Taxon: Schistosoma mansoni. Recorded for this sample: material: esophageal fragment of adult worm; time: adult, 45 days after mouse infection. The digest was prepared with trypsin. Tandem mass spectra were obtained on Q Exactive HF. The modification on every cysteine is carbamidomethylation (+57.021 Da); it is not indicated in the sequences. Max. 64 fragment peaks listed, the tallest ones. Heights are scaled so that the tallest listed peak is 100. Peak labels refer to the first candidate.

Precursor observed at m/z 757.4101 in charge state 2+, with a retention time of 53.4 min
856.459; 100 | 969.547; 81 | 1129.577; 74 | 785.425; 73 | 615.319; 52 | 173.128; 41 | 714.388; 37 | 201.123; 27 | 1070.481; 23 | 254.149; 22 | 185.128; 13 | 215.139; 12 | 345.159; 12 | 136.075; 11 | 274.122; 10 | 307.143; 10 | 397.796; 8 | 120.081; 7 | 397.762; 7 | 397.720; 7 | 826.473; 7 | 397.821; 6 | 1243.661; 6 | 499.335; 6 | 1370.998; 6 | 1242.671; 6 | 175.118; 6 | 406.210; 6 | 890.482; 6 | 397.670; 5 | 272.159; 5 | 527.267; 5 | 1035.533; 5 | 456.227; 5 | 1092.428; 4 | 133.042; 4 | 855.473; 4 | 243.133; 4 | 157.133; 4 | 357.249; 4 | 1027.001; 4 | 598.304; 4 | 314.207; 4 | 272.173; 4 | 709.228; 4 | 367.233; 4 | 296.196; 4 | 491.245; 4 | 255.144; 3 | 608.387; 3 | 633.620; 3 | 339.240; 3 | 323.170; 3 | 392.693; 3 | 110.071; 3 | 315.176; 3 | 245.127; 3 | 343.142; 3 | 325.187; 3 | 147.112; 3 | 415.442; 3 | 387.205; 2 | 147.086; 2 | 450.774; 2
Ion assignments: imm C(cam) at 133.04; a2 at 157.13; SL-CO internal at 173.13; y1 at 175.12; b2 at 185.13; SL internal at 201.12; b3-H2O at 254.15; y2-NH3 at 255.14; b3 at 272.16; y2 at 272.17; LC internal at 274.12; CLA internal at 345.16; b4-H2O at 367.23; LCL internal at 387.21; b5-H2O at 527.27; y6 at 615.32; y7 at 714.39; y8 at 785.43; y9 at 856.46; y10 at 969.55; y11 at 1129.58
Top hit: LASLCLAAVGNATPR (confidence 99%)
Elemental formula: C64H112N20O20S
Monoisotopic mass: 1512.8082 Da
Matched intensity: 72%
Backbone bonds with an ion: 10 of 14
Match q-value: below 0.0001
Organism: Schistosoma mansoni
Residues the ladder does not order: L1-A2, G10-T13